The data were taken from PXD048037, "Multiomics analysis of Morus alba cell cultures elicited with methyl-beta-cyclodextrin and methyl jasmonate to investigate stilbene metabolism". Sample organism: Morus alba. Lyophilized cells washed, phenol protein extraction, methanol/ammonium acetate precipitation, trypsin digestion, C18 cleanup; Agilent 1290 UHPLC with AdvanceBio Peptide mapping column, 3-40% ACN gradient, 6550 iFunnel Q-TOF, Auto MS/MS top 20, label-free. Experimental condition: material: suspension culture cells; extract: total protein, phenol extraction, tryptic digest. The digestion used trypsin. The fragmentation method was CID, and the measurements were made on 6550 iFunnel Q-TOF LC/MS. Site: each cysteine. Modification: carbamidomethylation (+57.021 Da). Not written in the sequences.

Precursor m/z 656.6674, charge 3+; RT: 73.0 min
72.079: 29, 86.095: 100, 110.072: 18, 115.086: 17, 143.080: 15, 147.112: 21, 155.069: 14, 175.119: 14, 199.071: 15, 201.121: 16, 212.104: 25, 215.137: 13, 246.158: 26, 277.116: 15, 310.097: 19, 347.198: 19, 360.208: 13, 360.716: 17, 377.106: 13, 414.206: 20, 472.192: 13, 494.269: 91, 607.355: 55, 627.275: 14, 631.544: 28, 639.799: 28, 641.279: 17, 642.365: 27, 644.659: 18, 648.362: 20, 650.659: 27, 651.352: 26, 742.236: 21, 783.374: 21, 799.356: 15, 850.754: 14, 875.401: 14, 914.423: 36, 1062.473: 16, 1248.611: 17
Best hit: ISECLVGDDTGTILFTAR
Conf.: good
Close rivals: none close
Precursor mass error: +6.8 ppm | Bond coverage: 6 of 17 | Protein match: Single-stranded DNA binding protein Ssb-like OB fold domain-containing protein (L484_001332, W9RPM9) | Order not fixed by the main ion series: I1-S2, E3-I13
Assignments: 86.095 (imm L/I) | 494.269 (y4) | 607.355 (y5) | 72.079 (imm V) | 650.659 (precursor-H2O(3+)) | 246.158 (y2) | 347.198 (y3) | 1248.611 (y12-H2O) | 201.121 (b2) | 175.119 (y1) | 472.192 (b4-H2O) | 215.137 (TI internal)